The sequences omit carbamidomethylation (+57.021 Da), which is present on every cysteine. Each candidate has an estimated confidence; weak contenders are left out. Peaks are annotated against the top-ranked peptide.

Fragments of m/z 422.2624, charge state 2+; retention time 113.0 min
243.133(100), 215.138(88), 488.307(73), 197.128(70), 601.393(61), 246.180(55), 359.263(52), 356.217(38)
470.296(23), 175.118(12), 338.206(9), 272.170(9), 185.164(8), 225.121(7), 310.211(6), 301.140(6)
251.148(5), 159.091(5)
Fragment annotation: 246.18 y2+ +VK; 359.26 y3+ +L; 488.31 y4+ +E; 601.39 y5+ +L; 243.13 b2+ +EL; 356.22 b3+ +L; 470.30 y4-H2O+; 225.12 b2-H2O+; 338.21 b3-H2O+; 215.14 a2+
Peptide: ELLELVK (99%)
Modifications: none
Calculated mass: 842.5113 Da
Mass error: -1.3 ppm
Bond coverage: 4 of 6
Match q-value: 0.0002
Protein: Probable ATP-binding component of ABC transporter (PA3538, Q9HY73)
Order taken from the database: E1-L2, V6-K7

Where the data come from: The sample originates from Pseudomonas aeruginosa PAO1. The sample: material: cells; medium: M9 minimal medium; time: 16 h (mid-log phase). Enzymatic digestion was performed using trypsin. Recorded on Q Exactive.